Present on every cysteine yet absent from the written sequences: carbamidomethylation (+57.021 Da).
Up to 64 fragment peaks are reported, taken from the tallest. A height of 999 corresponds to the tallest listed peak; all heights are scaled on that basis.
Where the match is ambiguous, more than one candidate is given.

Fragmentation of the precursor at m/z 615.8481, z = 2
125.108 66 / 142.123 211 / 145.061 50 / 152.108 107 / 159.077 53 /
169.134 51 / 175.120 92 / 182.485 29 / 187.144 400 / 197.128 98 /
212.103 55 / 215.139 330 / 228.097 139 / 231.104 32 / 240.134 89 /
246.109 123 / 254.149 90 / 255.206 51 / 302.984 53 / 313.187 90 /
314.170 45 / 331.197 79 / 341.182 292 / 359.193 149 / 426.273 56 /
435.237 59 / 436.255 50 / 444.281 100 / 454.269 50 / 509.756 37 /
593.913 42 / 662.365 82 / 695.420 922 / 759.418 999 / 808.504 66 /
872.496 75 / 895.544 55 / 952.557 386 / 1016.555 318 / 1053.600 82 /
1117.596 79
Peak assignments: 175.12 [y_1 +R], 435.24 [y_3 +LM(ox)], 662.37 [y_5 +NL], 759.42 [y_6 +P], 872.50 [y_7 +L], 1016.56 [y_9 +GS], 1117.60 [y_10 +T], 215.14 [b_2 +LT], 359.19 [b_4 +GS], 695.42 [y_6-CH4SO], 808.50 [y_7-CH4SO], 952.56 [y_9-CH4SO], 1053.60 [y_10-CH4SO], 197.13 [b_2-H2O], 254.15 [b_3-H2O], 341.18 [b_4-H2O], 454.27 [b_5-H2O], 187.14 [a_2], 331.20 [a_4], 145.06 [internal GS], 159.08 [internal TG], 212.10 [internal PN], 228.10 [internal TGS-H2O], 246.11 [internal TGS]
Ranked matches:
1. LTGSLPNLLM(ox)R, probability 0.99
Modified residues: oxidation on M10
Calculated monoisotopic mass: 1229.6802 Da
Cleavages seen: 7 of 10
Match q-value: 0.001
Protein match: Stabilin-2 (STAB2, Q8WWQ8)
Location: 1133-1143

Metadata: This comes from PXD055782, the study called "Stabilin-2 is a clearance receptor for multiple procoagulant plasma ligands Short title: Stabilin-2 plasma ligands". The sample was obtained from Homo sapiens. Conditions of this sample: material: cultured cells incubated with human plasma; treatment: human plasma and biotin (TurboID proximity labeling); extract: streptavidin pull-down of biotinylated proteins. Cleavage enzyme: trypsin. MS/MS on Q Exactive, fragmentation by HCD.